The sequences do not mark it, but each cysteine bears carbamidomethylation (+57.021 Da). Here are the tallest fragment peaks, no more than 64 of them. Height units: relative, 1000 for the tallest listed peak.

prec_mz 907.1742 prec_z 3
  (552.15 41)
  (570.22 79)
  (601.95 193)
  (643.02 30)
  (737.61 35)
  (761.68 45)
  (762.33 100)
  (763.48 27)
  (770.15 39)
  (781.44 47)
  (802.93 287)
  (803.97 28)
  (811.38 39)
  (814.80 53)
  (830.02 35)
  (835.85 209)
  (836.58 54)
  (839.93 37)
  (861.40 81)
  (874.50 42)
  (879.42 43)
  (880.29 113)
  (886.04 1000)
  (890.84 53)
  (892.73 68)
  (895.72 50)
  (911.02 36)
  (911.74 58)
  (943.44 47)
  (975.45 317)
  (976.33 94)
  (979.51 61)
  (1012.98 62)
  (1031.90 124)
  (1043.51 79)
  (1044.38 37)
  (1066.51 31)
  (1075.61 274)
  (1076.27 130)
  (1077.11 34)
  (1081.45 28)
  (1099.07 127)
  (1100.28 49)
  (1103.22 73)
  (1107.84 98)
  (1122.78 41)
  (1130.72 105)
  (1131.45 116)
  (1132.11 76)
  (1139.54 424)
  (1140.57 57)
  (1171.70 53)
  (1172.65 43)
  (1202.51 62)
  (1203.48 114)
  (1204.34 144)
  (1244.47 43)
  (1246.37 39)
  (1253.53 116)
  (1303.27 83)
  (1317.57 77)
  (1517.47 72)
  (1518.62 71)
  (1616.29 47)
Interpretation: TLVKQSIESLFGVDVKNVNIM(ox)NVR
Certainty: 99%
Not ruled out: none close
Modifications: oxidation on M21
Chemical formula: C119H203N33O37S
Precursor mass error: +9.9 ppm
Intensity explained: 42%
Cleavages seen: 11 of 23
Order not fixed by the main ion series: T1-L2, I7-E8, S9-V13, V15-K16, N19-R24
Fragment assignments:
1139.54	y20++
975.45	y8+
802.93	y21+++
1075.61	y19++
835.85	y22+++
1031.90	y18++
1253.53	y22++
1203.48	y21++
1130.72	y20-H2O++
762.33	y6+
976.33	y8+ iso1
861.40	y7+
570.22	b5+
1317.57	y11+
1202.51	y10+
979.51	b18++
911.02	y16++
1066.51	y19-H2O++
1081.45	b10-H2O+
763.48	y6+ iso1

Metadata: Species sampled: Trichococcus patagoniensis. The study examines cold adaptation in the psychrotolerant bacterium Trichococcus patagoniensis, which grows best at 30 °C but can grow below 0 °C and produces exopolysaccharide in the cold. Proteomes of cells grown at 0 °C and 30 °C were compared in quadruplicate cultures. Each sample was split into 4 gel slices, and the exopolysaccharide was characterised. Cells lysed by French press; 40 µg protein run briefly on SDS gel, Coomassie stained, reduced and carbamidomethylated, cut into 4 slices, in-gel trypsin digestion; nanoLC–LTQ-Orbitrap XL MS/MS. Sample conditions: strain: DSM 18806T; material: cells; treatment: growth at 0 °C; extract: French press lysate, in-gel tryptic digest; fraction: gel slice d. Protein cleavage by trypsin. Fragmentation was carried out by CID. MS2 resolution: low (0.5 m/z tolerance).